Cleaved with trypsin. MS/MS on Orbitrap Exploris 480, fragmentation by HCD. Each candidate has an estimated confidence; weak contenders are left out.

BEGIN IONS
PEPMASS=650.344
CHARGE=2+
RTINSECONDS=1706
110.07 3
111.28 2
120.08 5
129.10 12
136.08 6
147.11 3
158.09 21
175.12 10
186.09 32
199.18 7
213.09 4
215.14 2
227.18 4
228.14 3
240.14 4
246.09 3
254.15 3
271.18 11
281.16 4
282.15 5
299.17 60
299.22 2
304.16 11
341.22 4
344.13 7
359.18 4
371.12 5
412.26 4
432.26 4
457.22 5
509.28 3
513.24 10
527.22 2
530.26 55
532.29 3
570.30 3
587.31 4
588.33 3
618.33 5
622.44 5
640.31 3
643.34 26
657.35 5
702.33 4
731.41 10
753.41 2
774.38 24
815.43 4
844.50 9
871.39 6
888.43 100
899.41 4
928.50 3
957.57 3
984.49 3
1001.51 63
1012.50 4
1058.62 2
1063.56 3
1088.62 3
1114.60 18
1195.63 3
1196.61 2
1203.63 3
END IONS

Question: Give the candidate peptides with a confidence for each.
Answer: NALINMIPEER
Posterior probability: 0.99

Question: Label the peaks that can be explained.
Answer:
* 158.09 = a2
* 175.12 = y1
* 186.09 = b2
* 199.18 = internal-LI-CO
* 227.18 = internal-LI
* 228.14 = internal-IN
* 246.09 = internal-NM
* 271.18 = a3
* 281.16 = b3-H2O
* 282.15 = b3-NH3
* 299.17 = b3
* 304.16 = y2
* 341.22 = internal-LIN
* 359.18 = internal-INM
* 412.26 = b4
* 509.28 = b5-NH3
* 513.24 = y4-NH3
* 530.26 = y4
* 640.31 = b6-NH3
* 643.34 = y5
* 657.35 = b6
* 774.38 = y6
* 871.39 = y7-NH3
* 888.43 = y7
* 984.49 = y8-NH3
* 1001.51 = y8
* 1114.60 = y9

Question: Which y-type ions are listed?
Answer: y1, y2, y4, y5, y6, y7, y8 and y9.

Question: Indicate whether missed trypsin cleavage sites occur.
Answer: No, none.

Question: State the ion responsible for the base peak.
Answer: m/z 888.43, ion y7, the last 7 residues (NMIPEER), charge 1+.

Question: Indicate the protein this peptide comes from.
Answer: Uncharacterized protein (DEACI_4150, A0A8S0Y0N5), residues 70 to 80.